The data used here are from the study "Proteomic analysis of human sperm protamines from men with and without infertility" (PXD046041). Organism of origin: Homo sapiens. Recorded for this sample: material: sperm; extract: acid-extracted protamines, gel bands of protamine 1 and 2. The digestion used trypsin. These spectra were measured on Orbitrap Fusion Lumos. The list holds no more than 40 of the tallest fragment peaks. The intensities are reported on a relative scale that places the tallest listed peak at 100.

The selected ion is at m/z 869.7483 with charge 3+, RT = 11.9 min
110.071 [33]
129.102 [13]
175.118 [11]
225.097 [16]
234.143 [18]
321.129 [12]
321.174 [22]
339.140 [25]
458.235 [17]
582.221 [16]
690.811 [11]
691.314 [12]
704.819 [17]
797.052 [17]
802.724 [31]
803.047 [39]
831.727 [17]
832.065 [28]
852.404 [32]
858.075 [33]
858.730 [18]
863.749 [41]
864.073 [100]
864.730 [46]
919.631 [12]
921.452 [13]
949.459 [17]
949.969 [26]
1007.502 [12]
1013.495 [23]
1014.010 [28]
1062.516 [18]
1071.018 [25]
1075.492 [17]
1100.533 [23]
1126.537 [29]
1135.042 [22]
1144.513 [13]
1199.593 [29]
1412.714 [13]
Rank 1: NSHQN[Deamidated]KGHYQNVVEVREEHSSK
Confidence in the match: probable, 95%
Other contenders: none in contention
Mods: deamidation on N5 | Elemental formula: C108H167N37O39 | Theoretical neutral mass: 2606.2222 Da | Explained intensity: 72% | Bond coverage: 13 of 21 | Protein's organism: Homo sapiens | Neutral mass: 2606.223 Da | Residues whose order the peaks leave open: G7-H8, Y9-Q10, N11-V12, E14-E18, S21-K22
Peaks accounted for: 864.073 -> precursor-17^3, 863.749 -> precursor-18^3, 110.071 -> immonium H, 852.404 -> y14^2, 802.724 -> y20^3, 1126.537 -> y19-17^2, 1199.593 -> y10, 832.065 -> y21^3 M+1, 949.969 -> y16^2 M+1, 339.140 -> b3, 1071.018 -> y18^2, 1013.495 -> y17^2, 1100.533 -> y9, 1135.042 -> y19^2, 321.174 -> y3, 1062.516 -> y18-17^2, 234.143 -> y2, 1075.492 -> b18^2, 949.459 -> y16^2, 458.235 -> y4, 831.727 -> y21^3, 704.819 -> b12^2, 225.097 -> b4-18^2, 582.221 -> b5, 129.102 -> y1-18, 1412.714 -> y12, 321.129 -> b3-18